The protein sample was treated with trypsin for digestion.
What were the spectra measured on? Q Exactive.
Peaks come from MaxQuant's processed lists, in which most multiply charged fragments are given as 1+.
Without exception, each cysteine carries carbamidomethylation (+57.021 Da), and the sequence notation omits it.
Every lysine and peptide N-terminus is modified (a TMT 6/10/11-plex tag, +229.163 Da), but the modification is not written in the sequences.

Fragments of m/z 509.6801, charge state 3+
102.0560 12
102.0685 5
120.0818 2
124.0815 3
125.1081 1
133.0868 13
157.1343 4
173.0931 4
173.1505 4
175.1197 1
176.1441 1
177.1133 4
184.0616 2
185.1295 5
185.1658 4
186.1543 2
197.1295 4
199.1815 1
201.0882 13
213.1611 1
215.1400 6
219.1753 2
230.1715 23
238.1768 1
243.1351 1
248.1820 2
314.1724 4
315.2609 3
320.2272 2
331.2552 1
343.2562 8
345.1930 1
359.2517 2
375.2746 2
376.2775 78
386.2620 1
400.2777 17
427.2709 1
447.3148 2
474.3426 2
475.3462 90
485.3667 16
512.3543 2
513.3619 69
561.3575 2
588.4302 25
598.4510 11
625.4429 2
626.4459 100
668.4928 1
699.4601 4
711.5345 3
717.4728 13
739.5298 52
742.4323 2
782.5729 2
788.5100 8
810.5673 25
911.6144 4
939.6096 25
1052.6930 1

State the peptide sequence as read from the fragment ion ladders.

Converting the precursor at m/z 509.6801 (3+) to neutral mass gives 1526.018 Da.

y series, C-terminal residue first, counted from water plus a proton (19.018):
y1 376.2775: +357.2597 = K(+229.16)
y2 475.3462: +99.0687 = V
y3 588.4302: +113.0840 = L/I
y4 717.4728: +129.0426 = E
y5 788.5100: +71.0372 = A
MH+ minus the last y ion: 738.52 = a gap that this step does not resolve

b ladder (N-terminus first), start = proton (1.007):
b1 343.2562: +342.2489 = L/I with the terminal +229.16
b2 400.2777: +57.0215 = G
b3 513.3619: +113.0842 = L/I
b4 626.4459: +113.0840 = L/I
b5 739.5298: +113.0839 = L/I
b6 810.5673: +71.0375 = A
b7 939.6096: +129.0423 = E
b8 1052.6930: +113.0834 = L/I
Beyond the last b ion, up to the whole peptide (MH+, less water): 456.32 = a gap, perhaps K(+229.16) + V

Assigned peptide LGLILAEIVK, theoretical mass 1526.021 Da. Telling L from I takes more than these masses.

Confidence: 99%
Ion assignments: 102.0560 imm(E), 157.1343 internal LA-CO, 173.0931 internal AE-CO, 185.1295 internal LA, 185.1658 internal IV-CO, 201.0882 internal AE, 213.1611 internal IV, 215.1400 internal EI-CO, 230.1715 intact tag, 238.1768 y2^2, 243.1351 internal EI, 314.1724 internal LAE, 315.2609 a1, 343.2562 b1, 359.2517 y1-NH3, 376.2775 y1, 400.2777 b2, 475.3462 y2, 485.3667 a3, 513.3619 b3, 588.4302 y3, 598.4510 a4, 626.4459 b4, 699.4601 y4-H2O, 711.5345 a5, 717.4728 y4, 739.5298 b5, 782.5729 a6, 788.5100 y5, 810.5673 b6, 911.6144 a7, 939.6096 b7, 1052.6930 b8